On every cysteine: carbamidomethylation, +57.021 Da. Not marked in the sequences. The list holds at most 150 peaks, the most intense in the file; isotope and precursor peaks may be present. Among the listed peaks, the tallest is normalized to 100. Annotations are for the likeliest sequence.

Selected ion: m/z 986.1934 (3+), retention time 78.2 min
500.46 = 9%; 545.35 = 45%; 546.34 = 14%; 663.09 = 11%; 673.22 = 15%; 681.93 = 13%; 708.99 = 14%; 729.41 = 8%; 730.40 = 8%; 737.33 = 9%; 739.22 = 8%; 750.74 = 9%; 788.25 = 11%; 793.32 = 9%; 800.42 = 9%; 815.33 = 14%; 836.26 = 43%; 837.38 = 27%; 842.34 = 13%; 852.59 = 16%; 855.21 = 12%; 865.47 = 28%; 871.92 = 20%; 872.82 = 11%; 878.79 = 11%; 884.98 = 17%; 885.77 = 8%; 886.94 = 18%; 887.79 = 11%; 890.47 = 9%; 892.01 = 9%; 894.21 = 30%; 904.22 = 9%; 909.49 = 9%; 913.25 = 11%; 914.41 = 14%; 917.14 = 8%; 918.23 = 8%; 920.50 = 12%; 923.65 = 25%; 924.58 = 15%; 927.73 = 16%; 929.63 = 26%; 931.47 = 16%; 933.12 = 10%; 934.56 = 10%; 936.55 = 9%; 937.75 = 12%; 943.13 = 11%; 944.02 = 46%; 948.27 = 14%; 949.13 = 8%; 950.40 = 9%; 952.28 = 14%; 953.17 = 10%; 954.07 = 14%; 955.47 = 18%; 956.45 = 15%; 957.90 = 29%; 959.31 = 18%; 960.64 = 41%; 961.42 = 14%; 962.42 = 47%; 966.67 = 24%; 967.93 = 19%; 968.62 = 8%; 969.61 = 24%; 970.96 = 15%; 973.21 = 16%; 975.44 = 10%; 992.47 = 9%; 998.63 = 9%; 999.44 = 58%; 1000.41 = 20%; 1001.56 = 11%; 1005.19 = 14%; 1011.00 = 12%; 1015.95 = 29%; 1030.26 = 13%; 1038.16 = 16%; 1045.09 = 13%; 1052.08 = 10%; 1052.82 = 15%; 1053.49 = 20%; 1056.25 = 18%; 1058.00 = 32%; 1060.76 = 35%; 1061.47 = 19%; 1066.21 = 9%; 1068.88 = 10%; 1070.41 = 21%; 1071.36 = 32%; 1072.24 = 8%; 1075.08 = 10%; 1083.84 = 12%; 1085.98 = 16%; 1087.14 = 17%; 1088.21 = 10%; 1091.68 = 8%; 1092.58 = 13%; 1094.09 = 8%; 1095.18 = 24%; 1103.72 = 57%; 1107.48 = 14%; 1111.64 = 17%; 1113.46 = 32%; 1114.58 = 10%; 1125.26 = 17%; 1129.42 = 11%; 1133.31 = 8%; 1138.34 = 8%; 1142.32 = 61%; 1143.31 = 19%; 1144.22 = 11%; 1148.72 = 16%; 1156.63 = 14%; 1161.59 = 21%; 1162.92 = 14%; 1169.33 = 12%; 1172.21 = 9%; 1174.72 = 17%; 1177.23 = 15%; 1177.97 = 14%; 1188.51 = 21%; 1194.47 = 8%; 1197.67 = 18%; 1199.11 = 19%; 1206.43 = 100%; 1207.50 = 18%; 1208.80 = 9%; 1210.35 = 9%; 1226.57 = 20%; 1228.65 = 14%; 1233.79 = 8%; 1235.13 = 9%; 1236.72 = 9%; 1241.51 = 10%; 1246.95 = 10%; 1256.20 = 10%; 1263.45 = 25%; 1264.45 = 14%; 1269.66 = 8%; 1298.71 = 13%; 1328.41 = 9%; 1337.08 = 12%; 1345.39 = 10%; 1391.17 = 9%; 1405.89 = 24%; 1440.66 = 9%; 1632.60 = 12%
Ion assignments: y5+ = 545.35, y6+ +Q = 673.22, y7+ +Y = 836.26, y8+ +Y = 999.44, y9+ +A = 1070.41, y11+ +GV = 1226.57, y17++ = 955.47, y26+++ = 962.42, b13++ = 708.99, b16++ +LVT = 865.47, b17++ +G = 894.21, b20++ +VAY = 1060.76, b21++ +Y = 1142.32, b22++ +Q = 1206.43, y5+ M+1 = 546.34, y7+ M+1 = 837.38, y8+ M+1 = 1000.41
Plausible peptides: {"AITETAHPPQAWILVTGVAYYQPSLTK with an M+1 precursor": 0.90}
Modifications: none
Elemental formula: C138H211N33O39
Monoisotopic mass: 2954.5542 Da
Explained intensity: 24%
Stretches of unproven order: I2-Q10, A11-I13, L14-T16, P23-K27

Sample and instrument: Digestion protease: trypsin. Precursors were fragmented using CID. Low-resolution MS/MS; allow 0.5 m/z on fragment masses.